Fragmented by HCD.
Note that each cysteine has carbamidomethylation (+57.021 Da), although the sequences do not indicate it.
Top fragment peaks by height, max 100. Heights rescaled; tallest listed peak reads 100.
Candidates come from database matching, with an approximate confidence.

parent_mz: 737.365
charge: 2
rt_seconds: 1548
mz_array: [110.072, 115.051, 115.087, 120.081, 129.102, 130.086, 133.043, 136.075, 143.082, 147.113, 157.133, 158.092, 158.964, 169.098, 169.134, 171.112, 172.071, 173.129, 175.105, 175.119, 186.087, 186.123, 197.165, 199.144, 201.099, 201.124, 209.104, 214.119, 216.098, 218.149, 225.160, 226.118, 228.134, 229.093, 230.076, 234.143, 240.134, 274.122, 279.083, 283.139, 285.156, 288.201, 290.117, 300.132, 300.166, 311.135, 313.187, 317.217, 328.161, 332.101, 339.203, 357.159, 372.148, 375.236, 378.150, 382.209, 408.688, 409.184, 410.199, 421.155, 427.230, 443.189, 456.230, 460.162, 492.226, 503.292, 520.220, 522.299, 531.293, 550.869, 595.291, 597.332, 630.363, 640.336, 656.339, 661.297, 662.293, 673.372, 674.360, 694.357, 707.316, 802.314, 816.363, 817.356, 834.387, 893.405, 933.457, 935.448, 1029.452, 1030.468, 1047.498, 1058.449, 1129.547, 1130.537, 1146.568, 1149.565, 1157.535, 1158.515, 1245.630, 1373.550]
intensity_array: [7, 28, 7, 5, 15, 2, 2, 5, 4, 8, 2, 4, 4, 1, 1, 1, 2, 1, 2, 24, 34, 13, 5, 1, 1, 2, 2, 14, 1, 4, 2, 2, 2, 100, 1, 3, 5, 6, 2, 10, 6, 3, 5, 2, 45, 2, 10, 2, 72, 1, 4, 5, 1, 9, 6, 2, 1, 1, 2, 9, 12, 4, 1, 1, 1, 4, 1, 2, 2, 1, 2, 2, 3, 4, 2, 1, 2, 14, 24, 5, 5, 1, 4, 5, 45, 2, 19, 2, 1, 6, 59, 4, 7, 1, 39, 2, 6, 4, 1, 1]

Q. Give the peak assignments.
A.
ion	m/z
y1	175.12
y2	288.20
y3	375.24
y4	503.29
y6	674.36
y7	834.39
y8	933.46
y9	1047.50
y10	1146.57
y11	1245.63
b1	115.05
b2	229.09
b3	328.16
b4	427.23
b6	640.34
y1-NH3	158.09
y6-H2O	656.34
y7-NH3	817.36
y7-H2O^2	408.69
y7-NH3^2	409.18
y9-NH3	1030.47
y10-NH3	1129.55
b3-NH3	311.14
b4-NH3	410.20
a2	201.10
a3	300.17
internal-GN	172.07
internal-SI-CO	173.13
internal-NV-CO	186.12
internal-VV	199.14
internal-SI	201.12
internal-NV	214.12
internal-QS	216.10
internal-GNQ	300.13
internal-NVV	313.19
internal-CGN	332.10
internal-CGNQ	460.16
C(cam) immonium	133.04

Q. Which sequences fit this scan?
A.
- [+43.0058]-ANVVNVCGNQSIR | 0.99

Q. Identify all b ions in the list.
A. b1, b2, b3, b4 and b6.